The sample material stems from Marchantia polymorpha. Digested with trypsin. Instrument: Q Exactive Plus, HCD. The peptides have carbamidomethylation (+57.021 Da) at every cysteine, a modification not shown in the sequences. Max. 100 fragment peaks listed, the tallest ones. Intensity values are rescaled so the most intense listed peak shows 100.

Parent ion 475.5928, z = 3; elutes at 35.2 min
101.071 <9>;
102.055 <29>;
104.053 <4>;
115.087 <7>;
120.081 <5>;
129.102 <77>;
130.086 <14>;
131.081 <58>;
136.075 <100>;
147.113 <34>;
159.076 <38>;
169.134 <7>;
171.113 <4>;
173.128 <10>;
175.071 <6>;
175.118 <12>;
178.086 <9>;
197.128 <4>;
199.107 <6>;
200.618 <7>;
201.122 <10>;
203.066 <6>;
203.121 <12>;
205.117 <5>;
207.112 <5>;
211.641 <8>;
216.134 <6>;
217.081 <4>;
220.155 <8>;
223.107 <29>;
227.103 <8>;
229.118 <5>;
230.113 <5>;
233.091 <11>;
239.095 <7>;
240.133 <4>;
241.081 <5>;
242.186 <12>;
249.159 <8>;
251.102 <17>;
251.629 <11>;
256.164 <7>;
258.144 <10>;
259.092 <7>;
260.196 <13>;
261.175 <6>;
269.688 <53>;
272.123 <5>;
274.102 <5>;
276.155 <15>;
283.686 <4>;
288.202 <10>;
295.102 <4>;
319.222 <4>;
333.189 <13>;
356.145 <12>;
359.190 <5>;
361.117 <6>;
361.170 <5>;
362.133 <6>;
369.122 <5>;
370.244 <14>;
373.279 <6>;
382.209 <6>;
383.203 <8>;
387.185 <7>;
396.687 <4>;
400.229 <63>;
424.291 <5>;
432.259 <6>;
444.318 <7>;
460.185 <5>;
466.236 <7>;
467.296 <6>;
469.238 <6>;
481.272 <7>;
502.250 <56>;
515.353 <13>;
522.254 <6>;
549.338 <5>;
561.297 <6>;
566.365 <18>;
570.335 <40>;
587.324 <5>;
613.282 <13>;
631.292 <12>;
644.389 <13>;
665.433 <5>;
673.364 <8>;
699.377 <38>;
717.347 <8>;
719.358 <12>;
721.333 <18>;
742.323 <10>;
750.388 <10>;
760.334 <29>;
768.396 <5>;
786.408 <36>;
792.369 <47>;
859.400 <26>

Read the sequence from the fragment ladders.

The precursor's neutral mass is 1423.757 Da, given m/z 475.5928 and charge 3+.

y ladder, starting at 19.018 for water plus a proton, read from the C-terminus:
y1 147.113: +128.095 = K
y2 276.155: +129.042 = E
y4 502.250: +226.095 = maybe E + P; order not shown
y5 631.292: +129.042 = E
y6 760.334: +129.042 = E
y7 859.400: +99.066 = V
Mass difference, last y ion to MH+: 565.36 = a gap that this step does not resolve

Here is the b series, read from the N-terminus and starting from a proton (1.007):
b2 242.186: +241.179 = maybe K + L/I; order not shown
b3 370.244: +128.058 = Q
b4 467.296: +97.052 = P
b5 566.365: +99.069 = V
b6 665.433: +99.068 = V

Partial sequence: (241.179 Da)QPVVEE(226.095 Da)EK.

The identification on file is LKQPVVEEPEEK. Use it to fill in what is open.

The gap of 241.179 is LK, calculated 241.179.
The gap of 226.095 is PE, calculated 226.095.
The whole peptide comes to 1423.756 Da, against 1423.757 measured.

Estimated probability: 99%
Peak labels: 147.11 = y1+, 276.16 = y2+, 502.25 = y4+, 251.63 = y4++, 631.29 = y5+, 760.33 = y6+, 859.40 = y7+, 242.19 = b2+, 370.24 = b3+, 467.30 = b4+, 566.37 = b5+, 283.69 = b5++, 665.43 = b6+, 129.10 = y1-H2O+, 130.09 = y1-NH3+, 258.14 = y2-H2O+, 387.19 = y3-H2O+, 613.28 = y5-H2O+, 742.32 = y6-H2O+, 549.34 = b5-NH3+, 356.15 = internal EEP, 101.07 = Imm-Q, 102.06 = Imm-E
Likely also present: YSEGLPGAR [z=2] - 175.12 = y1+, 251.10 = b2+, 400.23 = y4+, 570.34 = y6+, 699.38 = y7+, 786.41 = y8+